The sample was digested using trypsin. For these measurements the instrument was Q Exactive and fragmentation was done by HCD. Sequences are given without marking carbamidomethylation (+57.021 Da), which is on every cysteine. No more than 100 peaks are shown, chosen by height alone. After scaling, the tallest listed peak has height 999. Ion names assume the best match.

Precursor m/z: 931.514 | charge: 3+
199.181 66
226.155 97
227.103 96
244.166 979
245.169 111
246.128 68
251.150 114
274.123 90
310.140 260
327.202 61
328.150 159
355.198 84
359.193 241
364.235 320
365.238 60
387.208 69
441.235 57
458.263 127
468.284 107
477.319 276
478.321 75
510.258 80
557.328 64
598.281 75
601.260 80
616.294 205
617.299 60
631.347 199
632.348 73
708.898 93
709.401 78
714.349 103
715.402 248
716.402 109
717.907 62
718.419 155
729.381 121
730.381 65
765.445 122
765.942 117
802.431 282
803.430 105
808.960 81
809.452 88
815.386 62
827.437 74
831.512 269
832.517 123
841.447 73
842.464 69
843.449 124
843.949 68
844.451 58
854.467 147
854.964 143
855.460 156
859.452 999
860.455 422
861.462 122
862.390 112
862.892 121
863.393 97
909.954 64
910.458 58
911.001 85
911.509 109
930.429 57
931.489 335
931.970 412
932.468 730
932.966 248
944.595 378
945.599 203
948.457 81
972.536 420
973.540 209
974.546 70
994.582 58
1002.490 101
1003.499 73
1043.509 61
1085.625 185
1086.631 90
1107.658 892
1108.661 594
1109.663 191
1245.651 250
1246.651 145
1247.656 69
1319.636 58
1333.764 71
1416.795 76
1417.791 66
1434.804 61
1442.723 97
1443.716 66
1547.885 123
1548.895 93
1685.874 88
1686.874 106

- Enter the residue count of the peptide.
  26 residues.

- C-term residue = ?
  Lysine (K)

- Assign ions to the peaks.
    226.155 y2-H2O+
  227.103 int(PE)
  244.166 y2+
  245.169 y2+ 13C
  246.128 int(IC-CO)
  251.150 b2+
  274.123 int(IC)
  310.140 int(PET-H2O)
  328.150 int(PET)
  355.198 int(IPSG)
  359.193 y3+
  364.235 b3+
  365.238 b3+ 13C
  387.208 int(ICL)
  441.235 y4-NH3+
  458.263 y4+
  468.284 int(PSGIL)
  477.319 b4+
  478.321 b4+ 13C
  557.328 y5+
  631.347 int(PSGILY)
  632.348 int(PSGILY) 13C
  708.898 b13-H2O++
  709.401 b13-H2O++ 13C
  714.349 int(PETICL)
  715.402 y7+
  716.402 y7+ 13C
  717.907 b13++
  718.419 b7+
  765.445 b14-H2O++
  765.942 b14-H2O++ 13C
  802.431 y8+
  803.430 y8+ 13C
  831.512 b8+
  832.517 b8+ 13C
  841.447 y9-H2O+
  843.449 y16++
  843.949 y16++ 13C
  844.451 y16++ 13C2
  854.467 b15++
  854.964 b15++ 13C
  855.460 b15++ 13C2
  859.452 y9+
  860.455 y9+ 13C
  861.462 y9+ 13C2
  911.001 b16++
  911.509 b16++ 13C
  944.595 b9+
  945.599 b9+ 13C
  972.536 y10+
  973.540 y10+ 13C
  974.546 y10+ 13C2
  1085.625 y11+
  1086.631 y11+ 13C
  1107.658 b10+
  1108.661 b10+ 13C
  1109.663 b10+ 13C2
  1245.651 y12+
  1246.651 y12+ 13C
  1247.656 y12+ 13C2
  1333.764 b12+
  1416.795 b13-H2O+
  1417.791 b13-H2O+ 13C
  1434.804 b13+
  1547.885 b14+
  1548.895 b14+ 13C
  1685.874 y16+
  1686.874 y16+ 13C

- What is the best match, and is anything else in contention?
  1. LHLIPSGILYPETICLIGSGTVVDPK 99%

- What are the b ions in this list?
  b2, b3, b4, b7, b8, b9, b10, b12, b13, b14, b15 and b16.